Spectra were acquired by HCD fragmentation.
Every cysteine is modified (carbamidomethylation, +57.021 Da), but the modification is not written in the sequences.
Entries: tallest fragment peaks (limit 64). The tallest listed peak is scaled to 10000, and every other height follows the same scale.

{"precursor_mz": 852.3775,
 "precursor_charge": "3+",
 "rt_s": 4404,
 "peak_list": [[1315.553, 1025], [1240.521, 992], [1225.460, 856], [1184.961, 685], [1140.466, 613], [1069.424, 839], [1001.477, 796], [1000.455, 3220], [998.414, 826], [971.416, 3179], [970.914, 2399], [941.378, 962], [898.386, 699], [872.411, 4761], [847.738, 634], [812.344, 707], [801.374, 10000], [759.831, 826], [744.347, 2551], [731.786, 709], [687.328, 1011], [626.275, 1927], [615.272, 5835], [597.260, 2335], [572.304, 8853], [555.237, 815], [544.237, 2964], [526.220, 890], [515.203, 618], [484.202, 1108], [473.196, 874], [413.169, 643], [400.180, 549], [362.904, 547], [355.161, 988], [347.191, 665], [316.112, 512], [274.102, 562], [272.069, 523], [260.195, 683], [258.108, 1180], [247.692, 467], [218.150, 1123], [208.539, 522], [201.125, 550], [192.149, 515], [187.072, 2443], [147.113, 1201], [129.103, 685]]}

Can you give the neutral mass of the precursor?
2554.111 Da; that is (m/z − 1.00728) times 3.

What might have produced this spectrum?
{"SGEQAAAPGEEAAAGEEGAAGGDPQEAK": "99%"}

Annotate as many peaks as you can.
y8 801.374; y5 572.304; b7 615.272; y9 872.411; y11 1000.455; y21(2+) iso1 971.416; b6 544.237; y7 744.347; int(GE) 187.072; y21(2+) 970.914; b7-H2O 597.260; y1 147.113; int(EQ) 258.108; y2 218.150; int(PGEEA) 484.202; y14 1315.553; y6 687.328; b14 1240.521; int(PQE) 355.161; b6-H2O 526.220; b5 473.196; int(PGEEAA) 555.237; b10 898.386; y1-H2O 129.103; y3 347.191; b3 274.102; y2-NH3 201.125; int(EQAA) 400.180; int(GEE) 316.112

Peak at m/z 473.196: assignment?
The peak at m/z 473.196 is b5: the first 5 residues (SGEQA), charge 1+.

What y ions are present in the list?
y1, y2, y3, y5, y6, y7, y8, y9, y11, y14 and y21.

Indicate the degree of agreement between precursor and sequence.
The expected m/z is 852.3758, making the error +2.0 ppm.

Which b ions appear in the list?
b3, b5, b6, b7, b10 and b14.